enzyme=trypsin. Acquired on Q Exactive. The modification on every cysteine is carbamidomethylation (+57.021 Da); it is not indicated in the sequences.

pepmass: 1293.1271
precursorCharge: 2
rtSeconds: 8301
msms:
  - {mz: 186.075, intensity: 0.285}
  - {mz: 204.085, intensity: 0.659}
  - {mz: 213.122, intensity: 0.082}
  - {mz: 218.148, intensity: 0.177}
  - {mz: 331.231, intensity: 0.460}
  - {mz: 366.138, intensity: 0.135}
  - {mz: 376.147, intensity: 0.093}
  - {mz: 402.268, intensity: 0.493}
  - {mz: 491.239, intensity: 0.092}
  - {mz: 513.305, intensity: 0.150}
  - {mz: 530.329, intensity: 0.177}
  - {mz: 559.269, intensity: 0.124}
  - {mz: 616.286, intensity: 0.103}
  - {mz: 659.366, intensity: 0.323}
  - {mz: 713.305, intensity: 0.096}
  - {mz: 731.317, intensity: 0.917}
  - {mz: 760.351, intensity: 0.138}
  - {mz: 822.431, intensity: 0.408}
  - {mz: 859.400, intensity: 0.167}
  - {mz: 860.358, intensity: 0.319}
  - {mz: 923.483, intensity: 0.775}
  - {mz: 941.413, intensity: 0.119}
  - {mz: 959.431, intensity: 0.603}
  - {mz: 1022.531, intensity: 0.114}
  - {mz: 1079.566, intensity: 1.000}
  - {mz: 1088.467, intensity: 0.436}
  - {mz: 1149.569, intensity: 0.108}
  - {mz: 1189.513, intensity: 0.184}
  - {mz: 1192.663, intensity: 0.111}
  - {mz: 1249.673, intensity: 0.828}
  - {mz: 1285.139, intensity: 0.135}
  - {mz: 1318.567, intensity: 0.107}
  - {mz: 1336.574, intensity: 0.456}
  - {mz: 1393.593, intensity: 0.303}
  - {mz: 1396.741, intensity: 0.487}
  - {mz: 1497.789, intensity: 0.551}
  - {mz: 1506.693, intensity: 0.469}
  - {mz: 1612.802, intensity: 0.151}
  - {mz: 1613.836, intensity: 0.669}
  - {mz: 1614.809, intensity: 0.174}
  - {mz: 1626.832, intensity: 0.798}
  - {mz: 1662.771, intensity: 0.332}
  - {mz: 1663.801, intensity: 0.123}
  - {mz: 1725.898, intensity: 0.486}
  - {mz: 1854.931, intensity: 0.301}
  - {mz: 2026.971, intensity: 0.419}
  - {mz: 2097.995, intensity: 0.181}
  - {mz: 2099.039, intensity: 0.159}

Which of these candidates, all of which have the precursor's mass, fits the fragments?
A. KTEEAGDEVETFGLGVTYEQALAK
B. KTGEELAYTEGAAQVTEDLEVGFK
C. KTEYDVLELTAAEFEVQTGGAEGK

(A)
b and y ions that find a matching peak: 29 for A, 0 for B and 0 for C.

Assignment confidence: 90%
Peak labels:
- b(2)-NH3, 213.122
- y(2), 218.148
- y(3), 331.231
- y(4), 402.268
- y(5)-NH3, 513.305
- y(5), 530.329
- b(5), 559.269
- b(6), 616.286
- y(6), 659.366
- b(7)-H2O, 713.305
- b(7), 731.317
- y(7), 822.431
- b(8), 860.358
- y(8), 923.483
- b(9)-H2O, 941.413
- b(9), 959.431
- y(9), 1022.531
- y(10), 1079.566
- b(10), 1088.467
- b(11), 1189.513
- y(11), 1192.663
- y(12), 1249.673
- b(12)-H2O, 1318.567
- b(12), 1336.574
- b(13), 1393.593
- y(13), 1396.741
- y(14), 1497.789
- b(14), 1506.693
- y(15), 1626.832
- b(16), 1662.771
- y(16), 1725.898
- y(17), 1854.931
- y(19), 2026.971
- y(20), 2097.995